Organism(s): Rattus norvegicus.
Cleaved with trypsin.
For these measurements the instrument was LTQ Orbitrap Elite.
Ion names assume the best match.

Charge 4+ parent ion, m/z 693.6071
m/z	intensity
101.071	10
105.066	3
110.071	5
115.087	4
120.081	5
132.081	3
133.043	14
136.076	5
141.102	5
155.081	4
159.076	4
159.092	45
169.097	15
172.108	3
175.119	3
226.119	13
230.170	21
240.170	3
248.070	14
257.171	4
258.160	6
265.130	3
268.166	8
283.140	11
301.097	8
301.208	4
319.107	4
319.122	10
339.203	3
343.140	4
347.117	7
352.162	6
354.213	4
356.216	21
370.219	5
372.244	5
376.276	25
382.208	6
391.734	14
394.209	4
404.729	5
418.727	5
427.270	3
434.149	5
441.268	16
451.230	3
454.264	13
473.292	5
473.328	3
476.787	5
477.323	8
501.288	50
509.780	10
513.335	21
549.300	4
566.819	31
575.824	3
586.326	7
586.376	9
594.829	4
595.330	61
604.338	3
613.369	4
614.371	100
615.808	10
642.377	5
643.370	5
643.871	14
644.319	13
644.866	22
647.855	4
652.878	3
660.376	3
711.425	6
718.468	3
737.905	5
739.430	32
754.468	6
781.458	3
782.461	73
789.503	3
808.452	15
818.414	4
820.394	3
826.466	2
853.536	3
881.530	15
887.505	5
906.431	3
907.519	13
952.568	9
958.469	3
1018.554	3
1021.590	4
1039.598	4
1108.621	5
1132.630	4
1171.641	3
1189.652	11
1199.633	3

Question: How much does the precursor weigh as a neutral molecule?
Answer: 2770.399 Da, the result of (m/z minus 1.00728) times 4.

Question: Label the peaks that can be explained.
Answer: Q immonium = 101.071; H immonium = 110.071; C(cam) immonium = 133.043; internal PA-CO = 141.102; internal GP = 155.081; internal AS = 159.076; W immonium = 159.092; internal PA = 169.097; internal PQ = 226.119; whole tag = 230.170; internal SC(+57.02) = 248.070; y_2++ = 257.171; internal PAV = 268.166; internal GPQ = 283.140; internal ASC(+57.02)-H2O = 301.097; b_1 = 301.208; internal ASC(+57.02) = 319.107; internal C(+57.02)W-CO = 319.122; internal PAVA = 339.203; internal C(+57.02)W = 347.117; y_4++ = 370.219; b_2 = 372.244; y_1 = 376.276; internal VGPQ = 382.208; y_5-H3PO4++ = 404.729; internal SC(+57.02)W = 434.149; y_6-H3PO4++ = 454.264; a_3 = 473.292; b_3 = 501.288; y_2 = 513.335; y_8-H3PO4++ = 566.819; a_4 = 586.376; y_9-H3PO4++ = 595.330; b_4 = 614.371; y_8++ = 615.808; y_3 = 642.377; y_9++ = 644.319; y_10-H3PO4++ = 644.866; b_5 = 711.425; y_11-H3PO4++ = 737.905; y_4 = 739.430; a_6 = 754.468; b_6 = 782.461; y_5-H3PO4 = 808.452; a_7 = 853.536; b_7 = 881.530; y_5 = 906.431; y_6-H3PO4 = 907.519; b_8 = 952.568; b_9-H2O = 1021.590; b_9 = 1039.598; y_8-H3PO4 = 1132.630; a_10 = 1171.641; y_9-H3PO4 = 1189.652; b_10 = 1199.633

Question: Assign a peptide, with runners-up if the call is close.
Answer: (+229.16)-AAEIPAVASC(+57.02)WVGPQVS(+79.97)PEHK(+229.16)
Confidence: very strong, 99%

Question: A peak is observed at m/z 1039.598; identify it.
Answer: The signal at m/z 1039.598 corresponds to b_9, namely the first 9 residues (AAEIPAVAS), charge 1+.

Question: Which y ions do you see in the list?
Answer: y1, y2, y3, y4, y5, y8 and y9.

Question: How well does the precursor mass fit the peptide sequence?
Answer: m/z calculated: 693.6053. Resulting error: +2.7 ppm.

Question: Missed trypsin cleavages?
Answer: None present.